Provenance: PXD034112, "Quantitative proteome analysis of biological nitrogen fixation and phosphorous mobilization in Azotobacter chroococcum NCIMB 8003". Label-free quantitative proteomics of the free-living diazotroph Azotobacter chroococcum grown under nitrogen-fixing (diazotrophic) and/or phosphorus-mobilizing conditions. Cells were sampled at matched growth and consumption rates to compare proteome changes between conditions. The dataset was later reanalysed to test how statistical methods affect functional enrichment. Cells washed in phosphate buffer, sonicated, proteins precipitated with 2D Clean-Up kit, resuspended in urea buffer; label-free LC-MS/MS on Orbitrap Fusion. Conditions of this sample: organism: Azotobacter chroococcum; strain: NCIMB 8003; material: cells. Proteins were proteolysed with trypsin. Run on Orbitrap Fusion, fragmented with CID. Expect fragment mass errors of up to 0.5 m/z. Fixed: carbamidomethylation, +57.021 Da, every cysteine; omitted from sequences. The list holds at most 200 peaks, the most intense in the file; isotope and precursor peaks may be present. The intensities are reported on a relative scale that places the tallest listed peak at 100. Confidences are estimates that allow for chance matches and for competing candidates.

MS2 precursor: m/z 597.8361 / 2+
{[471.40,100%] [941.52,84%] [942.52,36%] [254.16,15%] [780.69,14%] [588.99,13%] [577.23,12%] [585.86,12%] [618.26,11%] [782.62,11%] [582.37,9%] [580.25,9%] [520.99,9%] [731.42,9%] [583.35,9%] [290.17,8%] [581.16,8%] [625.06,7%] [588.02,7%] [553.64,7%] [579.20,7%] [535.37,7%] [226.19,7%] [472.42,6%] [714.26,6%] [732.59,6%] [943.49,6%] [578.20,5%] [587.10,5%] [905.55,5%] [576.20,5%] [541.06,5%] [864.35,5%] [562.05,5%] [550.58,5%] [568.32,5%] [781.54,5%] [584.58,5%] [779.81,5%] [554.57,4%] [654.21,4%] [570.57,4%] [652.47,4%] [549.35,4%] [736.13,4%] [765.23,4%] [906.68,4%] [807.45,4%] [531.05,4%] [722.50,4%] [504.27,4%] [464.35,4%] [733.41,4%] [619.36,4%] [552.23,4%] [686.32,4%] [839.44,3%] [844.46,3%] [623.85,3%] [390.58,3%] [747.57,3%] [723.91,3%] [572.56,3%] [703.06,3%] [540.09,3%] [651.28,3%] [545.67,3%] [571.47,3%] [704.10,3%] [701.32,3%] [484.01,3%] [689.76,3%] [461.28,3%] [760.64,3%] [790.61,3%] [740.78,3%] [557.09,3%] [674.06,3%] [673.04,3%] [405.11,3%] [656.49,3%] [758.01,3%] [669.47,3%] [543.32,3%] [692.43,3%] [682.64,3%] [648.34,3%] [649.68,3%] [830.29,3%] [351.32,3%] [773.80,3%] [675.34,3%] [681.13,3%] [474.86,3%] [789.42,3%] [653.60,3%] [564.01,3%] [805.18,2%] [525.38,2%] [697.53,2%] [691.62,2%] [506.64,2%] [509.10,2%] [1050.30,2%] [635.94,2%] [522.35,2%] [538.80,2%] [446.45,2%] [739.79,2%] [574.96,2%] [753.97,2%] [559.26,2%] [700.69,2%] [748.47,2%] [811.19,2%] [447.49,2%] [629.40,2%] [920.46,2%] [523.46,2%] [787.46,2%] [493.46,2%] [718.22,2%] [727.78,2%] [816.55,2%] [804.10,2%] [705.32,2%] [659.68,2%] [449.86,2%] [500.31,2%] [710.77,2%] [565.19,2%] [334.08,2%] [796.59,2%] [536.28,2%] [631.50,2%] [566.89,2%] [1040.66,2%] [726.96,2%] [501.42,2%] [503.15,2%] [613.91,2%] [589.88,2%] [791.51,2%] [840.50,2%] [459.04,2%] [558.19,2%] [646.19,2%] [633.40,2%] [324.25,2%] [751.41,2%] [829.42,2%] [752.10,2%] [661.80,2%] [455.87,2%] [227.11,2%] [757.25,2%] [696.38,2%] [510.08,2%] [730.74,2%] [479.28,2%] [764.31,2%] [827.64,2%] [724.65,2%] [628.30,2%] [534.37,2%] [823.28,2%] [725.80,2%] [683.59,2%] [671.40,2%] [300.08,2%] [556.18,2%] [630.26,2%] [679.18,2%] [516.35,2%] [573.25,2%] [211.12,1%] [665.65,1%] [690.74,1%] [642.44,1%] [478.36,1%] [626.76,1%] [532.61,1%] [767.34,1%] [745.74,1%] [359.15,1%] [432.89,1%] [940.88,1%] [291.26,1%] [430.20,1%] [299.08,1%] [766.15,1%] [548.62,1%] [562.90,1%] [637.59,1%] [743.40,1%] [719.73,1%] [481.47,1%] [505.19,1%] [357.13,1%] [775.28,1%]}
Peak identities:
290.17,y2
405.11,y3
504.27,y4
618.26,y5
731.42,y6
844.46,y7
941.52,y8
471.40,y8^2
520.99,y9^2
254.16,b3
464.35,b5
577.23,b6
905.55,b9
226.19,a3
588.99,precursor-H2O^2
505.19,y4 13C
578.20,b6 13C
619.36,y5 13C
906.68,b9 13C
942.52,y8 13C
Proposed peptide: GPVPLINVDDR (98%)
Modifications: none
Mass error: +14.4 ppm
Share of listed intensity explained: 39%
Backbone bonds with an ion: 8 of 10
Observed mass: 1193.658 Da